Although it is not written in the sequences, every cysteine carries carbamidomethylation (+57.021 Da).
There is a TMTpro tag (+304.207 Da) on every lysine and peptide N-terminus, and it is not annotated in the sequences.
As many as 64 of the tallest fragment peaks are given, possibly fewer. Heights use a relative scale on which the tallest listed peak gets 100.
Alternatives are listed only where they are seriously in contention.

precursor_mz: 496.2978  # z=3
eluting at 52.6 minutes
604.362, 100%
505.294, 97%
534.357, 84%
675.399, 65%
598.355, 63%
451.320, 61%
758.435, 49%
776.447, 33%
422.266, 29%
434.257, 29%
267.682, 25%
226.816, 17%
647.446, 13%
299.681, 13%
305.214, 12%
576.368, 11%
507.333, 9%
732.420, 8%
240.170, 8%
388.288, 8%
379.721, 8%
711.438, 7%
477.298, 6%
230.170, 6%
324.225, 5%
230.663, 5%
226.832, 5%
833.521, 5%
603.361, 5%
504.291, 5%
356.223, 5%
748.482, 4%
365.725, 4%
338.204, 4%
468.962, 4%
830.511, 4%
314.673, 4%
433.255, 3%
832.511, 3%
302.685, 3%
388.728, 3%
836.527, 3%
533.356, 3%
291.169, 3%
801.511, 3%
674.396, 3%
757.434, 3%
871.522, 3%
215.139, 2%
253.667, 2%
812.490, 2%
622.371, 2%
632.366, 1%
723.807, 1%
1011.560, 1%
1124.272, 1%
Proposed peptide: EAVATIM(ox)K - firm
Modified residues: oxidation on M7; Chemical formula: C53[13C]14H117N11[15N]4O19S; Calculated mass: 1485.8722 Da; Precursor mass error: -0.4 ppm; Intensity explained: 79%; Bonds covered: 7 of 7; Protein: Large ribosomal subunit protein bL17 (rplQ, Q6MJ37); Taxon: Bdellovibrio bacteriovorus
Fragment annotation: 215.139 = int. TI, 267.682 = y(2)-CH4SO 2+, 291.169 = y(2)-NH3 2+, 299.681 = y(2) 2+, 305.214 = cleaved tag, 324.225 = y(3)-CH4SO 2+, 356.223 = y(3) 2+, 433.255 = y(5)-H2O 2+, 434.257 = b(1), 451.320 = y(1), 477.298 = a(2), 505.294 = b(2), 534.357 = y(2)-CH4SO, 576.368 = a(3), 598.355 = y(2), 604.362 = b(3), 675.399 = b(4), 711.438 = y(3), 758.435 = b(5)-H2O, 776.447 = b(5), 812.490 = y(4), 871.522 = b(6)-H2O

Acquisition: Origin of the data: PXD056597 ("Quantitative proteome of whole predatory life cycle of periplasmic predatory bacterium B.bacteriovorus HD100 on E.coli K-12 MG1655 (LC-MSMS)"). Sampled organism(s): Bdellovibrio bacteriovorus HD100. Sample conditions: strain: HD100 and K-12 MG1655; material: cell pellet; genotype: wild type; medium: Ca/HEPES buffer. Digestion: trypsin. Acquisition instrument: Orbitrap Fusion Lumos.